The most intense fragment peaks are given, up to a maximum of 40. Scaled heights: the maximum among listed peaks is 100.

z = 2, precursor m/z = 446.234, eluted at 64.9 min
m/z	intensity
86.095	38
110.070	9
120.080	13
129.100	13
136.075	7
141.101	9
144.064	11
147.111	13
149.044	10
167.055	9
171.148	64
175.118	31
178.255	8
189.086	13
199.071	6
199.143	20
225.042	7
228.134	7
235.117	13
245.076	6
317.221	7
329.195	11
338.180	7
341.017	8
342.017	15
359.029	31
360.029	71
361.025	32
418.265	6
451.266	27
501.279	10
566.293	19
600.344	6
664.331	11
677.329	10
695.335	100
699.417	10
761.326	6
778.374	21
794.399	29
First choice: INMDTGLK
Confidence in the match: probable
PTMs: none
Chemical formula: C37H66N10O13S
Calculated monoisotopic mass: 890.4532 Da
Backbone bonds with an ion: 5 of 7
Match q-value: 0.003
Residues the ladder does not order: M3-D4, G6-L7
Explained peaks: 147.11 y1 +K | 317.22 y3 +GL | 418.27 y4 +T | 664.33 y6 +MD | 778.37 y7 +N | 228.13 b2 +IN | 129.10 y1-H2O | 86.10 imm. L/I

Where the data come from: Sample conditions: organism: Saccharomyces cerevisiae. Digestion protease: trypsin. Frag. method: HCD.